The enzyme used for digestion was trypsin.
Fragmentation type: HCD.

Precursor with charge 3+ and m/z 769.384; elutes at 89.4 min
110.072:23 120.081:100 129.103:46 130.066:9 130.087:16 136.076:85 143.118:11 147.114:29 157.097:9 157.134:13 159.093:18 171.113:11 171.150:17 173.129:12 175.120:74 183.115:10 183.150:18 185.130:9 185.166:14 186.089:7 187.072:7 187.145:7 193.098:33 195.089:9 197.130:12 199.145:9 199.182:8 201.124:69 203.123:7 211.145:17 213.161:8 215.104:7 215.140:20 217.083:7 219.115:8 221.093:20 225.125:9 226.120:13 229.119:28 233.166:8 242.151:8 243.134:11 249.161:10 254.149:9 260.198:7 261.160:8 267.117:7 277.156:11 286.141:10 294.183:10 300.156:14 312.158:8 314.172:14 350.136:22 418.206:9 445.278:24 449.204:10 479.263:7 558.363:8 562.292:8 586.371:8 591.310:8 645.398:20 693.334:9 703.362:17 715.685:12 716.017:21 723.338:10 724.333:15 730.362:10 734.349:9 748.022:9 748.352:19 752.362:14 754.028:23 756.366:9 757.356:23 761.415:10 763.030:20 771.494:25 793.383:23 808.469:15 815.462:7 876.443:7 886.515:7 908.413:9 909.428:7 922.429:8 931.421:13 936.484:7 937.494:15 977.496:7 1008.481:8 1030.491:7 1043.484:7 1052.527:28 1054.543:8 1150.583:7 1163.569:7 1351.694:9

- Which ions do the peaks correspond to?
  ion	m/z
y1 +K	147.114
y2 +L	260.198
y4 +GQ	445.278
y5 +I	558.363
y6 +S	645.398
y7 +Y	808.469
y8 +E	937.494
y9 +D	1052.527
y12 +DAI	1351.694
b2 +GY	221.093
b3 +E	350.136
b4 +V	449.204
b5 +L	562.292
y1-H2O	129.103
y1-NH3	130.087
a2	193.098
internal-VDA	286.141
internal-DAI	300.156
immonium Y	136.076

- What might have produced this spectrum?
  GYEVLYMVDAIDEYSIGQLK, fairly confident, 90%

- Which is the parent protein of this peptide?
  Heat shock protein 90 (LOC100125696, F4Y594), residues 488 to 507 (not unique: other genes encoding it, 7).

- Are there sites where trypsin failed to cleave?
  The peptide contains none.

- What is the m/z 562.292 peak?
  The peak at m/z 562.292 is assigned to b5, which represents the first 5 residues (GYEVL), charge 1+.

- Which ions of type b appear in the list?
  b2, b3, b4 and b5.